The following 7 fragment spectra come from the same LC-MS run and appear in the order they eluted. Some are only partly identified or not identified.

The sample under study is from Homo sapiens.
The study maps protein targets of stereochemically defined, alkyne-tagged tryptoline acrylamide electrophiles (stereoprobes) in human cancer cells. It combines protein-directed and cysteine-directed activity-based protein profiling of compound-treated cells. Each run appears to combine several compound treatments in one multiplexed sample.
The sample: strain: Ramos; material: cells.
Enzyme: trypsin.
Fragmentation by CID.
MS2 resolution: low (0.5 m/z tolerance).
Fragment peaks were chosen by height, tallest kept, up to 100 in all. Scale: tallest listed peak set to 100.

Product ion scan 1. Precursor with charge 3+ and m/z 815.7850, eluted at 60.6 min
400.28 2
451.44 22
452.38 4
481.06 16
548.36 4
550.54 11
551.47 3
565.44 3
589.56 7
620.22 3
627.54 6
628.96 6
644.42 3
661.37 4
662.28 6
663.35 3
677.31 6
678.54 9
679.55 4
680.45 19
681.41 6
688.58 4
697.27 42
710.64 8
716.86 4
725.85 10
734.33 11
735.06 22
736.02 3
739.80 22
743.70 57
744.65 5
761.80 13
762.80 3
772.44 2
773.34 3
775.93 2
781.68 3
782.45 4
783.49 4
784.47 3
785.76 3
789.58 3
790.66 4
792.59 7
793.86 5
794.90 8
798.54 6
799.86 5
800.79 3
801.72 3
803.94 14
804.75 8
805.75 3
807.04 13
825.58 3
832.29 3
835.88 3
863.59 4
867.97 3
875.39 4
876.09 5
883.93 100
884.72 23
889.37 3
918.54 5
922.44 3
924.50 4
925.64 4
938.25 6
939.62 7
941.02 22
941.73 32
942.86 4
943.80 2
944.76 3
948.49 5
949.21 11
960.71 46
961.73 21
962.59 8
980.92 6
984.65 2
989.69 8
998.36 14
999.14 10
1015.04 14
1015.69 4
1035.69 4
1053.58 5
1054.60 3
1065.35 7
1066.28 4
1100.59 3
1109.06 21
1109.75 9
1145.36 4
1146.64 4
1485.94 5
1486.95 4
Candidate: TQSTFDPFEK[TMTpro]PANQVK[TMTpro], probability 99%
Precursor mass error: +5.5 ppm | Matched intensity: 56% | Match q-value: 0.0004 | Taxon: Homo sapiens
Peaks accounted for: {"400.28": "b4-H2O", "451.44": "y1", "452.38": "y1 iso1", "481.06": "y6 2+", "548.36": "b5-NH3", "550.54": "y2", "551.47": "y2 iso1", "565.44": "b5", "678.54": "y3", "679.55": "y3 iso1", "680.45": "b6", "681.41": "b6 iso1", "697.27": "y7 2+", "739.80": "y14 3+", "743.70": "b10 2+", "761.80": "y8 2+", "792.59": "y4", "863.59": "y5", "883.93": "y10 2+", "924.50": "b8", "941.02": "y11 2+", "960.71": "y6", "961.73": "y6 iso1", "998.36": "b15 2+", "1015.04": "y12 2+", "1053.58": "b9", "1054.60": "b9 iso1", "1065.35": "y13 2+", "1109.06": "y14 2+", "1485.94": "b10", "1486.95": "b10 iso1"}

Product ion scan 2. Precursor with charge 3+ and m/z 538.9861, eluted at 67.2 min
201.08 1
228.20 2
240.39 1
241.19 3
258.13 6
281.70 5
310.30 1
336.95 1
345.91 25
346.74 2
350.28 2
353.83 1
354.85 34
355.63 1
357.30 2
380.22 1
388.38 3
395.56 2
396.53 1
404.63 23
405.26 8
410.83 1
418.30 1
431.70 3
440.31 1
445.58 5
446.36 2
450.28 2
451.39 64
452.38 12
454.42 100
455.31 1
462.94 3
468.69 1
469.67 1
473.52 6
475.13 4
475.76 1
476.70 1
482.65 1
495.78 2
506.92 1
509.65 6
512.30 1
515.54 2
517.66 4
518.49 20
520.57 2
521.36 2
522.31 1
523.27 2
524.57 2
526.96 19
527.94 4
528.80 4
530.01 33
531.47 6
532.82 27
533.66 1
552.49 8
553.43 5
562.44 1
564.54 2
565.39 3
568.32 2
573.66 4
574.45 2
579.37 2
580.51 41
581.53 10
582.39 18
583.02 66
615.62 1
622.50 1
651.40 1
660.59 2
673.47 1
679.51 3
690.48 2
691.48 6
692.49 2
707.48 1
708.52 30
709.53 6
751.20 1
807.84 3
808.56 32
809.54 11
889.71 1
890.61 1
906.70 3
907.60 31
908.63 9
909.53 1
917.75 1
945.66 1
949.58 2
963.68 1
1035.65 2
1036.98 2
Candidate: [TMTpro]-LFNEVQEK[TMTpro], probability 90%
Precursor mass error: +5.6 ppm | Matched intensity: 63%
Peaks accounted for: {"354.85": "y3 2+", "404.63": "y4 2+ or b4 2+", "451.39": "y1", "452.38": "y1 iso1", "454.42": "b5 2+", "518.49": "b6 2+", "565.39": "b2", "580.51": "y2", "581.53": "y2 iso1", "583.02": "b7 2+", "679.51": "b3", "691.48": "y3-NH3", "692.49": "y3-NH3 iso1", "708.52": "y3", "709.53": "y3 iso1", "808.56": "b4", "809.54": "b4 iso1", "907.60": "b5", "908.63": "b5 iso1"}

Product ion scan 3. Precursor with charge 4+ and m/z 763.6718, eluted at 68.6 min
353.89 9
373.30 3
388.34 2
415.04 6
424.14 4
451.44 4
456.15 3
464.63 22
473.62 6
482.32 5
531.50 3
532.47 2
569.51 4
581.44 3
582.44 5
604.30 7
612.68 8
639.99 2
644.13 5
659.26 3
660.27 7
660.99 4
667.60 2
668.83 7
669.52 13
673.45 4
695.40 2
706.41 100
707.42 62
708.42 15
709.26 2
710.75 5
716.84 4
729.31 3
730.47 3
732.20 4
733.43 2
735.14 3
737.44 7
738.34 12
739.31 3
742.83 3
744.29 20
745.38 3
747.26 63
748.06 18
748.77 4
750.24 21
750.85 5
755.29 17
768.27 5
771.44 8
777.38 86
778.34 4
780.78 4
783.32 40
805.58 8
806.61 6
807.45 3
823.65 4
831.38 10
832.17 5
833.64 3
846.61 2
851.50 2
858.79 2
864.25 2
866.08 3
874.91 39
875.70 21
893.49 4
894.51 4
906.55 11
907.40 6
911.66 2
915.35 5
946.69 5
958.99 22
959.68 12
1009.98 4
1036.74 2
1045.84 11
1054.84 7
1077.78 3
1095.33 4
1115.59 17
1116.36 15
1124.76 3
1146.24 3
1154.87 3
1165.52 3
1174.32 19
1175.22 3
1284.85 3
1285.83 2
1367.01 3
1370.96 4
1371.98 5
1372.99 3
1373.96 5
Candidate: [TMTpro]-KVNVTVDYIRPASPATETVPAFSER, probability 55% / K[TMTpro]VNVTVDYIRPASPATETVPAFSER, probability 25%
The doubt is over which residue is modified.
Peaks accounted for, taking the likeliest candidate: {"353.89": "y6 2+", "612.68": "b8 2+", "706.41": "y6", "747.26": "b10 2+", "831.38": "b12 2+", "846.61": "b5", "874.91": "b13 2+", "906.55": "y8", "907.40": "y8 iso1", "958.99": "b15 2+", "1115.59": "b18-NH3 2+ or b18-H2O 2+"}

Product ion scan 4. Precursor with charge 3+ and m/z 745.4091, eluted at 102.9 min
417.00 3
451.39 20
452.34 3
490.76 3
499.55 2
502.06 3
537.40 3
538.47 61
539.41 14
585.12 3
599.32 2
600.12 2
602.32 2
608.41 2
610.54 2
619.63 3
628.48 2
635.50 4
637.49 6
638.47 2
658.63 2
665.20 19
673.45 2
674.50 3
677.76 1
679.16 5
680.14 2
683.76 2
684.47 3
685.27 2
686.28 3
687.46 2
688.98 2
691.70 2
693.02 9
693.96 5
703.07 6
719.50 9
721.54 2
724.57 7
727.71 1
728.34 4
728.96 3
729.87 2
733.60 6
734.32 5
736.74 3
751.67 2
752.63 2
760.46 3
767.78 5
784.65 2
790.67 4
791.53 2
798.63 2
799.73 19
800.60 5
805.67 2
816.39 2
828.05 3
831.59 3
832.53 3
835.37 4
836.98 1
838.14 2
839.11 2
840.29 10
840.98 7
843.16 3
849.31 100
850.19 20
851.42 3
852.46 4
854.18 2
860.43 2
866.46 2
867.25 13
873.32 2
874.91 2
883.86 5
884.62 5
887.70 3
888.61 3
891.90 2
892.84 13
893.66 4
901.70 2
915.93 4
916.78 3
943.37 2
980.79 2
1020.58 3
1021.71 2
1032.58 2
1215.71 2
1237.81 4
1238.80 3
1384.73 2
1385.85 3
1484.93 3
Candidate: DLDEVLQTHSVFVNVSK[TMTpro], probability 95%
Precursor mass error: +6.2 ppm | Matched intensity: 48% | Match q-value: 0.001 | Taxon: Homo sapiens
Peaks accounted for: {"451.39": "y1", "452.34": "y1 iso1", "538.47": "y2", "539.41": "y2 iso1", "637.49": "y3", "638.47": "y3 iso1", "693.02": "b12 2+", "799.73": "b14 2+", "840.29": "b15-H2O 2+", "849.31": "b15 2+", "892.84": "b16 2+", "1237.81": "b11", "1238.80": "b11 iso1", "1384.73": "b12"}

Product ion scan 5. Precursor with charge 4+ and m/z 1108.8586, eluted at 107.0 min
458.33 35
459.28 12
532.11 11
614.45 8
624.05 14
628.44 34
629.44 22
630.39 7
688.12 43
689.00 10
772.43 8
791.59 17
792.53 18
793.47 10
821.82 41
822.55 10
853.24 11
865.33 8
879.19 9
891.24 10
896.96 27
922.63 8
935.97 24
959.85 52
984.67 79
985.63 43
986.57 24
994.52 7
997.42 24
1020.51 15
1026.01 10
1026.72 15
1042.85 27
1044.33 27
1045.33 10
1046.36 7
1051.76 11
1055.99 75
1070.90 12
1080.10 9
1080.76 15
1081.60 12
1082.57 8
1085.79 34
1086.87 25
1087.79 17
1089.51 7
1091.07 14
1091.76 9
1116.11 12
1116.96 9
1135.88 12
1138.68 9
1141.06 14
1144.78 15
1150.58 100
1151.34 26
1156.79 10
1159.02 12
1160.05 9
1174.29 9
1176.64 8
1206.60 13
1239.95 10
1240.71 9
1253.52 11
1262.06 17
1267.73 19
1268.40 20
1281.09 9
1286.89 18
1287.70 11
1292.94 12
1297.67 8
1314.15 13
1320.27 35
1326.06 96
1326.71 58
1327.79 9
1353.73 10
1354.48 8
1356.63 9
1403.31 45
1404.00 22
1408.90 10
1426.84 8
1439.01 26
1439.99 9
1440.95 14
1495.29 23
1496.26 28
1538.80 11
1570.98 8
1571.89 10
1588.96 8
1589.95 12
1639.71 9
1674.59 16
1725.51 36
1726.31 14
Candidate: [TMTpro]-K[TMTpro]EPVLAQ[Deamidated]PAVSNSGTAASSTSLVALSAEATPATTGVPDAR, probability 55% / [TMTpro]-K[TMTpro]EPVLAQPAVSN[Deamidated]SGTAASSTSLVALSAEATPATTGVPDAR, probability 30%
The doubt is over which residue is modified.
Taxon: Homo sapiens
Peaks accounted for, taking the likeliest candidate: {"458.33": "y4", "459.28": "y4 iso1", "532.11": "b4 2+", "614.45": "y6", "624.05": "b6 2+", "772.43": "b9 2+", "922.63": "b12 2+", "984.67": "y10", "985.63": "y10 iso1", "994.52": "b14 2+", "1080.76": "b16 2+", "1085.79": "y11", "1086.87": "y11 iso1", "1138.68": "y12-H2O", "1156.79": "y12", "1267.73": "y13-H2O", "1297.67": "b21 2+", "1353.73": "b22 2+", "1356.63": "y14", "1403.31": "b23 2+", "1426.84": "y15-NH3", "1439.01": "b24 2+", "1538.80": "y16-H2O or b26 2+", "1674.59": "b29 2+"}

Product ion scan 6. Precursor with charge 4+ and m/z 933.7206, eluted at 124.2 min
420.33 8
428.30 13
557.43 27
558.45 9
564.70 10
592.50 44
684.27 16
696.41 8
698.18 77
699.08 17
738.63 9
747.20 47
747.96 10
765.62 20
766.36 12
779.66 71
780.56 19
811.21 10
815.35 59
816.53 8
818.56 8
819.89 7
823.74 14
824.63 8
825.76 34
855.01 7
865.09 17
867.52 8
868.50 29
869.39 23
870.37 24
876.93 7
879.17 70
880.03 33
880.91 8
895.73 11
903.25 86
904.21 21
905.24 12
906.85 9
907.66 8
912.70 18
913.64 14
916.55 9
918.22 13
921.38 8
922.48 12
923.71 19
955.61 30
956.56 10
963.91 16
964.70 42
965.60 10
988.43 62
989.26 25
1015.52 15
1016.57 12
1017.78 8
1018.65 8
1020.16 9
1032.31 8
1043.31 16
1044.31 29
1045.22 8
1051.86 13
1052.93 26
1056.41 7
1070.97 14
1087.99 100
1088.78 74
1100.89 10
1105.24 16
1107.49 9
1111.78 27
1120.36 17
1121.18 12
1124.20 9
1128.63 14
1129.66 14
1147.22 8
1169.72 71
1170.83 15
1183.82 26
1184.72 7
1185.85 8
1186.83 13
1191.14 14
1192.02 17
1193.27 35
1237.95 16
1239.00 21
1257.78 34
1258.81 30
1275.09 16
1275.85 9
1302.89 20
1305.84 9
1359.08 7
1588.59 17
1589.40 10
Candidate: [TMTpro]-DYLGDFIEHYAQLGPSQ[Deamidated]PPDLAQAQDEPRR, probability 50% / [TMTpro]-DYLGDFIEHYAQLGPSQPPDLAQAQ[Deamidated]DEPRR, probability 15% / [TMTpro]-DYLGDFIEHYAQLGPSQPPDLAQ[Deamidated]AQDEPRR, probability 15%
The doubt is over which residue is modified.
Taxon: Homo sapiens
Peaks accounted for, taking the likeliest candidate: {"420.33": "b1", "428.30": "y3", "557.43": "y4", "558.45": "y4 iso1", "592.50": "y10 2+", "696.41": "b3", "698.18": "b9 2+", "747.20": "y13 2+", "779.66": "b10 2+", "815.35": "b11 2+", "855.01": "y15 2+", "868.50": "b5", "879.17": "b12 2+", "906.85": "y24 3+", "988.43": "y18 2+", "1015.52": "b6", "1016.57": "b6 iso1", "1052.93": "y19 2+", "1056.41": "b16 2+", "1087.99": "y20 2+", "1105.24": "y29 3+", "1128.63": "b7", "1183.82": "y10", "1184.72": "y10 iso1", "1257.78": "b8", "1258.81": "b8 iso1", "1275.09": "b20 2+", "1302.89": "y23 2+", "1588.59": "b26 2+"}

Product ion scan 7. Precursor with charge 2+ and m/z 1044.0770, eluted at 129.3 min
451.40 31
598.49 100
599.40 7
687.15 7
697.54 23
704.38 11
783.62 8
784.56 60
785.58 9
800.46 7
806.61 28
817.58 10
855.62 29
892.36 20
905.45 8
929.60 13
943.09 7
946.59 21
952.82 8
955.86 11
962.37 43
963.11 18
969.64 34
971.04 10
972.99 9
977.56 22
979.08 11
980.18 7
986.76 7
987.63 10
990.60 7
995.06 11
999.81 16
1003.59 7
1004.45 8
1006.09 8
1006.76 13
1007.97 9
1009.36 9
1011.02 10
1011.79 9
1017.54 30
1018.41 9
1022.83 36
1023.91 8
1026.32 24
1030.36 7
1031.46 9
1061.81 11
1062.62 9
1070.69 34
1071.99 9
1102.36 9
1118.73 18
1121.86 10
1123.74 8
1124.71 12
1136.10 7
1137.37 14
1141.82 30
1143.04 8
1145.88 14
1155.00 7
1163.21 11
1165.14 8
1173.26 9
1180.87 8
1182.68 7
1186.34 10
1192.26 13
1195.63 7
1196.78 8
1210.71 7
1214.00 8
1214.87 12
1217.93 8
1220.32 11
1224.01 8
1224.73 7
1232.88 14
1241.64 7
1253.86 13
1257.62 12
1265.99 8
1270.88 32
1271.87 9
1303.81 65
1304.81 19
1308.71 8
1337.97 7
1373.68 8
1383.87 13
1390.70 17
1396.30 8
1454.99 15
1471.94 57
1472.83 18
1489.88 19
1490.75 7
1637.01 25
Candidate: NEYLLALEATNASVFK[TMTpro], probability 99%
Precursor mass error: +5.9 ppm | Matched intensity: 47% | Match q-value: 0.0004
Peaks accounted for: {"451.40": "y1", "598.49": "y2", "599.40": "y2 iso1", "697.54": "y3", "704.38": "b6", "784.56": "y4", "785.58": "y4 iso1", "800.46": "b7-NH3", "817.58": "b7", "855.62": "y5", "929.60": "b8-NH3", "946.59": "b8", "969.64": "y6", "1017.54": "b9", "1018.41": "b9 iso1", "1070.69": "y7", "1118.73": "b10", "1123.74": "y8-H2O", "1124.71": "y8-NH3", "1141.82": "y8", "1270.88": "y9", "1271.87": "y9 iso1", "1303.81": "b12", "1304.81": "b12 iso1", "1373.68": "b13-NH3", "1383.87": "y10", "1390.70": "b13", "1454.99": "y11", "1489.88": "b14", "1490.75": "b14 iso1", "1637.01": "b15"}